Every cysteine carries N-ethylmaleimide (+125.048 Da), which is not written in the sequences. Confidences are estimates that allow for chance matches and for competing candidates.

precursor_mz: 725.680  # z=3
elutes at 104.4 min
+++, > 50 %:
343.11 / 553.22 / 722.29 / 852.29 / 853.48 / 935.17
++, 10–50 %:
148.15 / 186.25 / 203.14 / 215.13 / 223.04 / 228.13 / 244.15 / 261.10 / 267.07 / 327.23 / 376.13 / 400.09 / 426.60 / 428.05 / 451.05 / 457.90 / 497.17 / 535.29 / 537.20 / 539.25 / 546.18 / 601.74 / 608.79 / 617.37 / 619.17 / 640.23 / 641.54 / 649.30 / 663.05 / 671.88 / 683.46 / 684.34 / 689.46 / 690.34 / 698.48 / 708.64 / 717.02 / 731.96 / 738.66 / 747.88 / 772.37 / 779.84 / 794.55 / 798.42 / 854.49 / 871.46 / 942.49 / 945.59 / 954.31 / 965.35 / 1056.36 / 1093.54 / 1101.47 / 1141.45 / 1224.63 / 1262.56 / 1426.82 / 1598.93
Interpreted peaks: y5 553.22 | y8 +PAM 852.29 | y9 +L 965.35 | y12^2 +QGM[Oxidation] 649.30 | b2 +EN 244.15 | b3 +V 343.11 | y5-H2O 535.29 | y8 13C 853.48
Leading candidate: ENVIFFQQGM[Oxidation]LPAMSFDGK
How sure: 90%
Chemical formula: C98H147N23O29S2; Calculated monoisotopic mass: 2174.0176 Da; Explained intensity: 20%; Bonds covered: 6 of 18; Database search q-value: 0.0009; Protein match: UDP-N-acetylhexosamine pyrophosphorylase (UAP1, Q16222); Position in protein: 189-207; Measured neutral mass: 2174.018 Da; Order taken from the database: E1-N2, I4-Q7, Q8-M10, P12-M14, S15-K19

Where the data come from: The study covers Homo sapiens and Mus musculus. The study asks whether disrupting selenocysteine metabolism upstream of GPX4 drives oxidative cell death, measuring protein S-cysteinylation. PSTK-knockout human HT-1080 cells and Txnrd1-knockout mouse Pfa1 cells were treated with or without buthionine sulfoximine to deplete glutathione, in the presence of liproxstatin-1, and cysteinylated, NEM-capped and unmodified cysteines were quantified in the same run. Experimental condition: extract: in-gel tryptic digest. Protease used: trypsin. Tandem mass spectra were obtained on Orbitrap Fusion Lumos by means of HCD fragmentation. MS2 resolution: low (0.5 m/z tolerance).